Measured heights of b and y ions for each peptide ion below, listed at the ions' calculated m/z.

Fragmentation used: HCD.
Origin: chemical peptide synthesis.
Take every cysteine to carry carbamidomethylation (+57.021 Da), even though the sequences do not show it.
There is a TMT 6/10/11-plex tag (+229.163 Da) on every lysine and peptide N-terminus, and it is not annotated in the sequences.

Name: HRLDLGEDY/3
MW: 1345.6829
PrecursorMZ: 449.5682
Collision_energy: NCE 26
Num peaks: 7
182.081 17 y1
297.108 4 y2
376.224 12 b4^2
432.766 4 b5^2
461.277 12 b6^2
525.798 32 b7^2
583.312 100 b8^2

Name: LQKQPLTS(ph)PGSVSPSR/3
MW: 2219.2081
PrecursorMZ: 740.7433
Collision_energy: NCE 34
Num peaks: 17
175.119 34 y1
262.151 3 y2
343.254 21 b1
359.204 13 y3
414.789 26 b3^2
446.236 12 y4
471.313 11 b2
478.818 100 b4^2
527.345 17 b5^2
545.304 13 y5
583.887 49 b6^2
632.336 10 y6
634.411 18 b7^2
689.358 9 y7
786.410 95 y8
939.488 6 y15^2
956.629 9 b4

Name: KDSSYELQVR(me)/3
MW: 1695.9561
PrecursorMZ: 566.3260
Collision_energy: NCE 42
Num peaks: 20
189.135 77 y1
288.203 6 y2
294.218 5 b1^2
351.731 61 b2^2
395.247 9 b3^2
416.262 7 y3
438.763 19 b4^2
520.295 26 b5^2
529.346 20 y4
584.816 100 b6^2
641.358 29 b7^2
658.388 9 y5
705.387 12 b8^2
754.922 3 b9^2
821.452 5 y6
908.484 5 y7
995.516 21 y8
1110.543 7 y9
1168.625 7 b6
1281.709 3 b7

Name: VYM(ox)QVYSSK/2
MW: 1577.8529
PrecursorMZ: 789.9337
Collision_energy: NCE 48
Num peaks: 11
329.239 100 b1
376.276 32 y1
463.308 26 y2
492.302 44 b2
550.340 20 y3
639.337 3 b3
713.403 13 y4
767.396 1 b4
812.472 4 y5
866.464 4 b5
940.530 1 y6

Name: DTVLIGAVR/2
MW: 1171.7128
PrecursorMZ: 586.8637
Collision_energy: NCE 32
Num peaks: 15
175.119 69 y1
258.169 3 y5^2
274.187 3 y2
345.197 31 b1
402.246 9 y4
446.245 16 b2
515.330 10 y5
545.313 40 b3
628.414 18 y6
658.397 79 b4
727.482 17 y7
771.481 42 b5
828.530 100 y8
899.540 69 b7
998.608 26 b8